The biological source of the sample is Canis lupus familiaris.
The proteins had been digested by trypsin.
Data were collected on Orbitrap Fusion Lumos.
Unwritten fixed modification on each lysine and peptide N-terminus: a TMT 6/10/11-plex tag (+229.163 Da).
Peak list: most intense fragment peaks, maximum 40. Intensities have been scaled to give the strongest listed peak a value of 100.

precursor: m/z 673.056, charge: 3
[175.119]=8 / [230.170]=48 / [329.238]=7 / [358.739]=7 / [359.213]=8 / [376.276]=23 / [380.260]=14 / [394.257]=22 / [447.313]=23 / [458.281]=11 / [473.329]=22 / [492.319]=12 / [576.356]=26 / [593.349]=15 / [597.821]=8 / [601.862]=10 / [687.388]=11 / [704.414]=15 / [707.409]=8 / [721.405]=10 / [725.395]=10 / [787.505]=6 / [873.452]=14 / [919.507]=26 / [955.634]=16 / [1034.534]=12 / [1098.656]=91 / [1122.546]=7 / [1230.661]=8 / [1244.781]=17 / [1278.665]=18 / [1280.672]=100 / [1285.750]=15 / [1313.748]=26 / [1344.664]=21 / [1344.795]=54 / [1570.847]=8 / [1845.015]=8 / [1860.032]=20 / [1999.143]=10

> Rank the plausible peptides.
EKAPVDSQQEAK
Probability: 0.99

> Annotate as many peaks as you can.
230.170 is intact tag, 358.739 is b2(2+), 359.213 is b1, 376.276 is y1, 394.257 is b3(2+), 447.313 is y2, 492.319 is b5(2+), 576.356 is y3, 593.349 is b7(2+), 687.388 is y4-NH3, 704.414 is y4, 721.405 is b9(2+), 787.505 is b3, 919.507 is y6, 1034.534 is y7, 1098.656 is b6, 1230.661 is y9, 1285.750 is a8, 1313.748 is b8, 1570.847 is b10

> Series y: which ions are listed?
y1, y2, y3, y4, y6, y7 and y9.

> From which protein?
Brain enriched myelin associated protein 1 (BCAS1, A0A8I3QQE6), residues 205 to 216 (other genes whose proteins hold it: 8).

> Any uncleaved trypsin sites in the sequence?
It contains 1, located after K2.